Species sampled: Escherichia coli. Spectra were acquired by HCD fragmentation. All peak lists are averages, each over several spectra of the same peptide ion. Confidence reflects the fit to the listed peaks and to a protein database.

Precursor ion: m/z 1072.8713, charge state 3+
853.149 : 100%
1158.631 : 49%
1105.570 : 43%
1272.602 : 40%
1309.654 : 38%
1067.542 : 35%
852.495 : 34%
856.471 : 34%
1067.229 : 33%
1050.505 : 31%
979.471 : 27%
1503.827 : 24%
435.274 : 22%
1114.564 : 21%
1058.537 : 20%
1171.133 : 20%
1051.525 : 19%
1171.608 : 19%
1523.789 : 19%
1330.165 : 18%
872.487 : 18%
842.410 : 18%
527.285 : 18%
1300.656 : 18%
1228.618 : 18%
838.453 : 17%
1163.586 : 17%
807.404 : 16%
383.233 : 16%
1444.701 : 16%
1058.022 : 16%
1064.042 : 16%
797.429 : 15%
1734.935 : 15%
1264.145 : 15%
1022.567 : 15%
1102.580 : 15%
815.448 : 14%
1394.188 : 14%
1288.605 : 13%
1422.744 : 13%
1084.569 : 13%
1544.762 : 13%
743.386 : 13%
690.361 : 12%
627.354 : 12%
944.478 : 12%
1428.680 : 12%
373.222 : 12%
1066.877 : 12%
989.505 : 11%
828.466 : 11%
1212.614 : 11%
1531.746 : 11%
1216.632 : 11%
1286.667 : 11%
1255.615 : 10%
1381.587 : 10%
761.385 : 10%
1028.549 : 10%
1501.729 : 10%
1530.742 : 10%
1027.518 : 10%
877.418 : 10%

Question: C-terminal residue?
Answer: Arginine, symbol R.

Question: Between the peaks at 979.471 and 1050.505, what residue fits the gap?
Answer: The spacing of 71.034 matches alanine (A), whose residue mass is 71.037.

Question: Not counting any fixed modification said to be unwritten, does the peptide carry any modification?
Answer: No, none.

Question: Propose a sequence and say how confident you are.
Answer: KSLTEMADLLNLQSAAETHLAHYEDFIR - 99%

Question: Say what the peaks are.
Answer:
435.274 → y3
690.361 → b6
743.386 → b7-H2O
761.385 → b7
842.410 → y6
944.478 → y16^2+
979.471 → y7
989.505 → b9
1027.518 → b19^2+
1050.505 → y8
1051.525 → y8 isotope
1058.022 → y18^2+
1058.537 → y18^2+ isotope
1066.877 → parent-H2O^3+
1084.569 → b10-H2O
1102.580 → b10
1105.570 → y19-H2O^2+
1114.564 → y19^2+
1163.586 → y9
1216.632 → b11
1228.618 → y21^2+
1255.615 → y22-NH3^2+
1264.145 → y22^2+
1300.656 → y10
1394.188 → y24^2+
1444.701 → y25^2+
1530.742 → y12
1531.746 → y12 isotope

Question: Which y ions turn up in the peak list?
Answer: y3, y6, y7, y8, y9, y10, y12, y16, y18, y19, y21, y22, y24 and y25.

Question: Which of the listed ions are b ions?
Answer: b6, b7, b9, b10, b11 and b19.

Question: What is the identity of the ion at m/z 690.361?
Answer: m/z 690.361 is identified as b6, representing the first 6 residues (KSLTEM), charge 1+.